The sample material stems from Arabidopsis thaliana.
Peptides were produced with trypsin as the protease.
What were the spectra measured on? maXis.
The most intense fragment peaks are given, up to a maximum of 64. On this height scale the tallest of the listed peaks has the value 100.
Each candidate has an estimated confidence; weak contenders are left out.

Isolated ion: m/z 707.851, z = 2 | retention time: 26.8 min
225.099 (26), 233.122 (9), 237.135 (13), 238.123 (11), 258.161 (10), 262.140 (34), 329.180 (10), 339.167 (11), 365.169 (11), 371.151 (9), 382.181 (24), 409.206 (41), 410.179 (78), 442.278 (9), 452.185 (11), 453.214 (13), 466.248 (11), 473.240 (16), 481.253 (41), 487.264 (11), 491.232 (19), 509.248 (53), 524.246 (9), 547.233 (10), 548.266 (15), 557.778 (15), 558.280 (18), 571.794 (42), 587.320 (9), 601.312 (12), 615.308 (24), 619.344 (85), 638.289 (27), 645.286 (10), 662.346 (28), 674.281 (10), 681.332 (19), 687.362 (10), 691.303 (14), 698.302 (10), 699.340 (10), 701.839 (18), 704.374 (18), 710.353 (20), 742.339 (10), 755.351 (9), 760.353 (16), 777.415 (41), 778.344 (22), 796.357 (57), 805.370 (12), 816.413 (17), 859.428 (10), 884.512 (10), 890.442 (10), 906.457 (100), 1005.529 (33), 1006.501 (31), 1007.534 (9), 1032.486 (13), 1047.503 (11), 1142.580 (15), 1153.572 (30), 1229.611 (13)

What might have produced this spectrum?
GQSHVEASPLFDK (99%)

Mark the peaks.
225.099 SH internal
237.135 HV internal
262.140 y2+
382.181 a4+
409.206 y3+
410.179 b4+
473.240 PLFD internal
481.253 a5+
491.232 b5-H2O+
509.248 b5+
571.794 y10++
615.308 y11++
619.344 y5+
638.289 b6+
699.340 precursor-NH3++
777.415 y7+
778.344 b8-H2O+
796.357 b8+
906.457 y8+
1005.529 y9+
1006.501 b10+
1142.580 y10+
1153.572 b11+
1229.611 y11+

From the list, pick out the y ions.
y2, y3, y5, y7, y8, y9, y10 and y11.

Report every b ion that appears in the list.
b4, b5, b6, b8, b10 and b11.